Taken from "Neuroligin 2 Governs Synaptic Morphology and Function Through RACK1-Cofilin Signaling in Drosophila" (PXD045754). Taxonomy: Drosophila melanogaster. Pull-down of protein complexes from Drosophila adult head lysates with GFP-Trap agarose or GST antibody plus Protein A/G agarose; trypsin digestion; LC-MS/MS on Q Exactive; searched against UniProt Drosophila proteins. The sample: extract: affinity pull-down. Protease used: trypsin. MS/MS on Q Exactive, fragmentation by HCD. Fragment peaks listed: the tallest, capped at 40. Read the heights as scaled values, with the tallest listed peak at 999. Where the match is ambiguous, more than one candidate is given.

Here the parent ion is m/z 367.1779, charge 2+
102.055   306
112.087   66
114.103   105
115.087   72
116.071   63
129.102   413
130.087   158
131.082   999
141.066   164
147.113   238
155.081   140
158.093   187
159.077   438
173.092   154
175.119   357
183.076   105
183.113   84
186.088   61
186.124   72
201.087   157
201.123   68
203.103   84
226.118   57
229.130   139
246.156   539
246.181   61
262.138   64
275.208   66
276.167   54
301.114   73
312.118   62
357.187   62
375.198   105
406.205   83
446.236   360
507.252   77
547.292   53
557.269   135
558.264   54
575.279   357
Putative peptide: SAEAEAR
Confidence: 99%
Alternatives: none found
Theoretical neutral mass: 732.3402 Da; Precursor error: +1.4 ppm; Matched intensity: 67%; Cleavages seen: 5 of 6; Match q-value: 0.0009; Protein: ATP synthase F(0) complex subunit e, mitochondrial (ATPsynE, O77134); Position in protein: 63-69; Protein's organism: Drosophila melanogaster; Measured neutral mass: 732.341 Da
Matched peaks:
131.08,a2
246.16,y2
159.08,b2
446.24,y4
575.28,y5
175.12,y1
102.06,imm. E
158.09,y1-NH3
141.07,b2-H2O
201.09,internal AE
173.09,internal AE-CO
229.13,y2-NH3
557.27,y5-H2O
375.20,y3
183.08,internal AE-H2O
112.09,imm. R-NH3
357.19,y3-H2O